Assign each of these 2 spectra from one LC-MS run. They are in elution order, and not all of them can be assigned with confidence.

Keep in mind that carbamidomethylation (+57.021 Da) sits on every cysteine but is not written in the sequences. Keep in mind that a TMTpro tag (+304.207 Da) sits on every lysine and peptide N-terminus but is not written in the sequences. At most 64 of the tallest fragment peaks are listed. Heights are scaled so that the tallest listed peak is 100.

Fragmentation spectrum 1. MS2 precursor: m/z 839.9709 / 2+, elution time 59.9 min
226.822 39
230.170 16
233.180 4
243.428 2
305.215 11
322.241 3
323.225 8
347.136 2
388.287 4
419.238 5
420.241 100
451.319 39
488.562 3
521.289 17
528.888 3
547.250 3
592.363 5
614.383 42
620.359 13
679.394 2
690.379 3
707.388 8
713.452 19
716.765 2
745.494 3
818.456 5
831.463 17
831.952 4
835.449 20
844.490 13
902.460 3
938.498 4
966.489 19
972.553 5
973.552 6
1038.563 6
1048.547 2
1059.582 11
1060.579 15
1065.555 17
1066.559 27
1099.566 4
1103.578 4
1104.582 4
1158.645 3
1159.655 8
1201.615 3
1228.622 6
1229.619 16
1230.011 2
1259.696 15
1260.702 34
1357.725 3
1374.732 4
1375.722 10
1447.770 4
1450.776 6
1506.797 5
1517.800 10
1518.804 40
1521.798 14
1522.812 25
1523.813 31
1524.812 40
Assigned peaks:
305.215	intact tag
419.238	b4^2
451.319	y1
614.383	y2
713.452	y3
831.463	prec-NH3^2
938.498	a5
966.489	b5
1048.547	b6-NH3
1065.555	b6
1104.582	y6
1228.622	b7
1260.702	y7
Candidate: NRFDEVYK
Confidence in the match: medium, 70%
Also possible: another sequence or form, very low, 30%

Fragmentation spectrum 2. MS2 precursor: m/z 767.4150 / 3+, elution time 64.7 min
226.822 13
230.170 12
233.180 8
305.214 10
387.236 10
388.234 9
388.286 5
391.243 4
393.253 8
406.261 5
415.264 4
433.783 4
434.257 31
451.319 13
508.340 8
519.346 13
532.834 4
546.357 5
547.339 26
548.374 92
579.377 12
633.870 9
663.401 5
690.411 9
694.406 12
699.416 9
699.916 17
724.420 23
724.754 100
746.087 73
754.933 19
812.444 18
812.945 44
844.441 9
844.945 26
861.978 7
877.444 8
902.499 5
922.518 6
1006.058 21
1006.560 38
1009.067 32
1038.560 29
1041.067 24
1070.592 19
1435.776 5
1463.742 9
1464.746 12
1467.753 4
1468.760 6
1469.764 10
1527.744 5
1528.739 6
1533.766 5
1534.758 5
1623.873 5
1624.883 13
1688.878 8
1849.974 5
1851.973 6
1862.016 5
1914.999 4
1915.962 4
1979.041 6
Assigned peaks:
305.214	intact tag
388.234	y5-H2O^2
451.319	y1
508.340	y2
519.346	a2
547.339	b2
694.406	y4
877.444	y12^2
Candidate: IEWRDGWPYVEGGK
Confidence in the match: low, 55%
Also possible: another sequence or form, low, 45%

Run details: The digesting enzyme was trypsin. The mass spectrometer used for acquisition was Orbitrap Fusion Lumos.